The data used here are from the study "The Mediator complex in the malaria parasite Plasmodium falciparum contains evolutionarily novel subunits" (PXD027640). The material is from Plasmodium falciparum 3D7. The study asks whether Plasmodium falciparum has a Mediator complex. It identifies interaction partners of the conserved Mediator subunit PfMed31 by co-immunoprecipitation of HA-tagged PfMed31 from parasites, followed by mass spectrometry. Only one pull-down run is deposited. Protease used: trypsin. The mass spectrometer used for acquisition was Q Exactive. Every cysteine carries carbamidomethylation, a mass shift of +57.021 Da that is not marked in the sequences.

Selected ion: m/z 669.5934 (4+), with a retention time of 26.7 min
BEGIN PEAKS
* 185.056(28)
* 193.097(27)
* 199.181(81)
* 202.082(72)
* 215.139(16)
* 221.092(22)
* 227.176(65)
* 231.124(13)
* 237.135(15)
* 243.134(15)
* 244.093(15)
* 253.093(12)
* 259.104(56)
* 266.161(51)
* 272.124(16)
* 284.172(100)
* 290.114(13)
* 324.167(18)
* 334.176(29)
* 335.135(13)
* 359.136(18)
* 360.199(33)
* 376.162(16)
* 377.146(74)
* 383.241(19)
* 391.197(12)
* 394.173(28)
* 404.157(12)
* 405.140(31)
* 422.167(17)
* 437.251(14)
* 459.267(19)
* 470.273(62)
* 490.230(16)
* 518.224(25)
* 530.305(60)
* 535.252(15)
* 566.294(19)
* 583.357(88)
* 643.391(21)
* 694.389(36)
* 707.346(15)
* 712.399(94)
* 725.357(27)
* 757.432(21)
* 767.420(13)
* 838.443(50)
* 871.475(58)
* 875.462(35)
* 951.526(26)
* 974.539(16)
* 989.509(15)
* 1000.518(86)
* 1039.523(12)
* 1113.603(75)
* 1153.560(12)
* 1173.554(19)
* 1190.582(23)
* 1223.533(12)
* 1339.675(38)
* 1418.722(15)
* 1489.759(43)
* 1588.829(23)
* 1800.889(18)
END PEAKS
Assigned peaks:
185.056 → b2-NH3+
202.082 → b2+
259.104 → b3+
266.161 → y2-H2O+
284.172 → y2+
324.167 → SVH internal
334.176 → GYL internal
335.135 → NGY internal
383.241 → y3+
394.173 → a4+
404.157 → b4-H2O+
405.140 → b4-NH3+
422.167 → b4+
437.251 → LSVH internal
470.273 → y4+
518.224 → b5-NH3+
535.252 → b5+
583.357 → y5+
694.389 → y6-H2O+
712.399 → y6+
875.462 → y7+
989.509 → y8+
1173.554 → y10-NH3+
1190.582 → y10+
1800.889 → b17+
Matches:
* SNGYLIGSKHDSILSNNYELSVHK (0.99)
Modifications: none | Molecular formula: C117H183N33O39 | Error: +3.5 ppm | Share of listed intensity explained: 45% | Cleavages seen: 12 of 23 | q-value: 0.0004 | Source protein: Dolichyl-phosphate-mannose--protein mannosyltransferase, putative (PF3D7_1010700, Q8IJT8) | Position in protein: 101-124 | Taxon: Plasmodium falciparum
Probably co-isolated: ILIENNIAVGQR, charge 2, m/z 670.39; its peaks: b2+ 227.176, y3+ 360.199, y4+ 459.267, y5+ 530.305, y6+ 643.391, y7+ 757.432, y8+ 871.475, y9+ 1000.518, y10+ 1113.603